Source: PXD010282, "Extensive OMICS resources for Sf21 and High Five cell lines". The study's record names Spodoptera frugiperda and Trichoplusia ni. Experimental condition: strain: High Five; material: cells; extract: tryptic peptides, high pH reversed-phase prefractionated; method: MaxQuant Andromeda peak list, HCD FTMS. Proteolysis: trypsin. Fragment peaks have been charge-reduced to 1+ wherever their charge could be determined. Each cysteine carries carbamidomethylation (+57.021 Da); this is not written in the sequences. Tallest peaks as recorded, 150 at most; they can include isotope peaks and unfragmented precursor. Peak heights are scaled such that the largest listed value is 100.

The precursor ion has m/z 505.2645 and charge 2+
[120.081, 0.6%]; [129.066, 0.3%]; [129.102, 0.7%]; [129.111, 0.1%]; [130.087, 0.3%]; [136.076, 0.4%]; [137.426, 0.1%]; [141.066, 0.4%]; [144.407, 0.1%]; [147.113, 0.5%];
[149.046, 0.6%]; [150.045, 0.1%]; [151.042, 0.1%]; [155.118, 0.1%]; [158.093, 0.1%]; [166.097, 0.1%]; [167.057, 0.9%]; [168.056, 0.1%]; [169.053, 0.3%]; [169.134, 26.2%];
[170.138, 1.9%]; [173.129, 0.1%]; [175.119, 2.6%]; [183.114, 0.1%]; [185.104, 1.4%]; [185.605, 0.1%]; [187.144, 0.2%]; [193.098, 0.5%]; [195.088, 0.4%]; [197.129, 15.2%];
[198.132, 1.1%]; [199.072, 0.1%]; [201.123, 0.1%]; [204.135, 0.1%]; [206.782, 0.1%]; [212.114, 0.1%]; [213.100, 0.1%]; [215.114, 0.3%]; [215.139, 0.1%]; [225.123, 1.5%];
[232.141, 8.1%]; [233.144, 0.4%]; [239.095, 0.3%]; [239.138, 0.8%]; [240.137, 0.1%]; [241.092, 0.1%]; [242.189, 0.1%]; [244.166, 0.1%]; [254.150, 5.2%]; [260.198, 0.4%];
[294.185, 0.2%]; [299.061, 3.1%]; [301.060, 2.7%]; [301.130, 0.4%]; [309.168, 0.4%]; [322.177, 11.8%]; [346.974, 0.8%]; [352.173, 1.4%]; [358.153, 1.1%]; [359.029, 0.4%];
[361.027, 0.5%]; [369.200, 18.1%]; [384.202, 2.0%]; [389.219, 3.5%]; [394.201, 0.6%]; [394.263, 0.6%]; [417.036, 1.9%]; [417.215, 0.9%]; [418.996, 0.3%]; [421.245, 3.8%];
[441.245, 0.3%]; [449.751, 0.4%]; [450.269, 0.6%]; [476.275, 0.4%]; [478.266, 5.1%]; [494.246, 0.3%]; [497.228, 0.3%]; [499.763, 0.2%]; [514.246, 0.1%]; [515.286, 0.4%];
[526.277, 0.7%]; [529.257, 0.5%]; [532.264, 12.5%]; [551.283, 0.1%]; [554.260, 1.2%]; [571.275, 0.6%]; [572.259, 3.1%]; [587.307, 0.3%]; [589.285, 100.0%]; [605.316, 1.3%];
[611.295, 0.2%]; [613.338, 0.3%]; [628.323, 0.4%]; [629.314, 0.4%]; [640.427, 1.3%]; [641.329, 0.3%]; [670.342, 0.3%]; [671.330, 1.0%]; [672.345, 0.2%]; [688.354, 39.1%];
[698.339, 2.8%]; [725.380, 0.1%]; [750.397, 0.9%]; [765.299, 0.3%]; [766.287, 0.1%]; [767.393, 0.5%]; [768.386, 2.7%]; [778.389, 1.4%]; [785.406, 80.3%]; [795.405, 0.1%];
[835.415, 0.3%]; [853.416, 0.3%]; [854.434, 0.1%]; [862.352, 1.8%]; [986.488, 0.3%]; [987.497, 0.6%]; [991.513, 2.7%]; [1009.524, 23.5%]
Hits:
- [Gln->pyro-Glu]-QLPVGYHGR	almost certain
Formula: C46H68N14O12
Error: +0.3 ppm
Bond coverage: 8 of 8
Measured neutral mass: 1008.514 Da
Residues whose order the peaks leave open: none
Identified fragments: 136.08 [imm(Y)], 158.09 [y1-NH3], 175.12 [y1], 195.09 [int(HG)], 197.13 [a2], 198.13 [a2 13C], 215.11 [y2-NH3], 225.12 [b2], 232.14 [y2], 233.14 [y2 13C], 254.15 [int(PVG)], 294.19 [a3], 301.13 [int(YH)], 322.18 [b3], 352.17 [y3-NH3], 358.15 [int(GYH)], 369.20 [y3], 417.22 [int(PVGY)], 421.25 [b4], 449.75 [y8++], 450.27 [a5], 478.27 [b5], 532.26 [y4], 572.26 [y5-NH3], 589.29 [y5], 611.30 [int(PVGYHG)], 613.34 [a6], 641.33 [b6], 671.33 [y6-NH3], 688.35 [y6], 750.40 [a7], 768.39 [y7-NH3], 778.39 [b7], 785.41 [y7], 835.42 [b8], 1009.52 [precursor]